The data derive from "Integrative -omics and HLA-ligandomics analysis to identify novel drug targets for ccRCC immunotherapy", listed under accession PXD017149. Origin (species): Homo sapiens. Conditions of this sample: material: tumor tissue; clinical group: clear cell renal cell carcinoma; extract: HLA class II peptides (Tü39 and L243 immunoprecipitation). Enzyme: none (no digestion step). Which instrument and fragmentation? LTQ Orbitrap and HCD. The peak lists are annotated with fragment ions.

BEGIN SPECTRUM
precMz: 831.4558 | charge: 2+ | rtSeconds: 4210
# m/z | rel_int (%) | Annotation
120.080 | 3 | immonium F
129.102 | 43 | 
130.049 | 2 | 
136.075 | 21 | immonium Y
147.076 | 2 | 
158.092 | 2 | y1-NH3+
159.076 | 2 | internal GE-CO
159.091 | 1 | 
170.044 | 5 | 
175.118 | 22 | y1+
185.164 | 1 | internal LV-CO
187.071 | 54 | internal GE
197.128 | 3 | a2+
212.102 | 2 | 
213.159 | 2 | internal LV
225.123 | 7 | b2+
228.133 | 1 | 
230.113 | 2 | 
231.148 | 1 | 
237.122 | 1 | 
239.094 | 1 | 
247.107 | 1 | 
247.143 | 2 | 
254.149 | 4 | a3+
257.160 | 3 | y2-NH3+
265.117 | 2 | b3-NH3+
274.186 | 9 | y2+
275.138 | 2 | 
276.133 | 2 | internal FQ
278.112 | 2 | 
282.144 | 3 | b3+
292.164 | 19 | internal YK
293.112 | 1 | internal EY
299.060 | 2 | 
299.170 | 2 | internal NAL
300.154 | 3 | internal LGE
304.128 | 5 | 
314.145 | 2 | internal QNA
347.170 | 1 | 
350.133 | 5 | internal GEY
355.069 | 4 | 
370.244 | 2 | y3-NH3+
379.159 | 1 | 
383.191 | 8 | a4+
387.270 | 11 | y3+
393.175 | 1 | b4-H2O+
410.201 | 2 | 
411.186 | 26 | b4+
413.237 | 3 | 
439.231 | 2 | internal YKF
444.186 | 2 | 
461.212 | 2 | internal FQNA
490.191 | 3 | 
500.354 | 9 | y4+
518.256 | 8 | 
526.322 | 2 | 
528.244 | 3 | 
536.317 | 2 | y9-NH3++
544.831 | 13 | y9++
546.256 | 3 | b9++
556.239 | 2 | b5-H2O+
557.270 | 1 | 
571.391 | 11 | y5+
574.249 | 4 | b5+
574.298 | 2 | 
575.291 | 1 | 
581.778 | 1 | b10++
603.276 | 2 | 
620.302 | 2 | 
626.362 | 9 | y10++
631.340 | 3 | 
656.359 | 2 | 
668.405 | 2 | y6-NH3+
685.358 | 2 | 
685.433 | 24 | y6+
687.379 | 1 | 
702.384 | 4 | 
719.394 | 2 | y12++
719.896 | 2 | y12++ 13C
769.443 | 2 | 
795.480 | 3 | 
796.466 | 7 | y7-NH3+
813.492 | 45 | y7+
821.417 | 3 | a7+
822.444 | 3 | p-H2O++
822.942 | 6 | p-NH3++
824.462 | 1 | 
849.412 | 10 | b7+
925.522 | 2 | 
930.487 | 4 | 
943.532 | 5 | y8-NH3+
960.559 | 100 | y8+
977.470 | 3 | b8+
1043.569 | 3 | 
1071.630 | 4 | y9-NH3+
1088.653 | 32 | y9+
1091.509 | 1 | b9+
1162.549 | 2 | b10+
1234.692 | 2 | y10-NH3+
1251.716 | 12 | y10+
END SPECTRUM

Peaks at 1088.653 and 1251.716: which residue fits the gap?
The two peaks differ by 163.063; this matches tyrosine (Y), residue mass 163.063.

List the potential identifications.
(-17.03)-QLGEYKFQNALLVR
Confidence: 0.99

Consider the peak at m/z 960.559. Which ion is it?
That's y8+ at m/z 960.559, in other words the last 8 residues (FQNALLVR), charge 1+.

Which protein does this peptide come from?
Albumin (ALB, P02768), residues 421 to 434.

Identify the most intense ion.
m/z 960.559: y8+, the last 8 residues (FQNALLVR), charge 1+.

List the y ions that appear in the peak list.
y1, y2, y3, y4, y5, y6, y7, y8, y9, y10 and y12.